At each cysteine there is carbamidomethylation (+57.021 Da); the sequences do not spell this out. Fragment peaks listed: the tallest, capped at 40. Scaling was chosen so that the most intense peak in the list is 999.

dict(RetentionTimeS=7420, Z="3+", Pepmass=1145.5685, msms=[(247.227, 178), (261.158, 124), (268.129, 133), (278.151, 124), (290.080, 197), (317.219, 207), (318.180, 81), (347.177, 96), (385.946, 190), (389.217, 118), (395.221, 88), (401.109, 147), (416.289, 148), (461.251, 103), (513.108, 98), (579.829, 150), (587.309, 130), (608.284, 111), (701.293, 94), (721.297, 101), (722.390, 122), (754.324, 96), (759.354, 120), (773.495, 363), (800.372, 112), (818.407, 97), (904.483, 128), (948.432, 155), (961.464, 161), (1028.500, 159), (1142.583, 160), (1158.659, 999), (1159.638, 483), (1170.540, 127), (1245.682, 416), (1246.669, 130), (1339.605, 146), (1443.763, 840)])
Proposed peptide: VLEDEDVFLLEECELGTPTSPGSGSPFLVAVK, probable
Molecular formula: C153H240N34O53S
Calculated monoisotopic mass: 3433.6851 Da
Mass error: -0.4 ppm
Backbone bonds with an ion: 8 of 31
Protein match: Isoform Short of Active breakpoint cluster region-related protein (ABR, Q12979-2)
Protein positions: 14-45
Measured neutral mass: 3433.684 Da
Order not shown by the fragments: V1-D6, F8-T17, P18-T19, P21-S25, P26-L28, A30-K32
Peak annotations:
int(FL): 261.16
int(EC): 290.08
y3+: 317.22
y4+: 416.29
y12++: 579.83
b6+: 701.29
y15++: 722.39
y7+: 773.50
b7+: 800.37
y12+: 1158.66
y13+: 1245.68
y15+: 1443.76

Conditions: Species: Homo sapiens. Conditions of this sample: strain: SW1710; material: cultured cells; genotype: empty vector control; health: urothelial carcinoma; medium: DMEM GlutaMAX with 10% fetal calf serum. Proteins were proteolysed with trypsin. Setup: Q Exactive, HCD.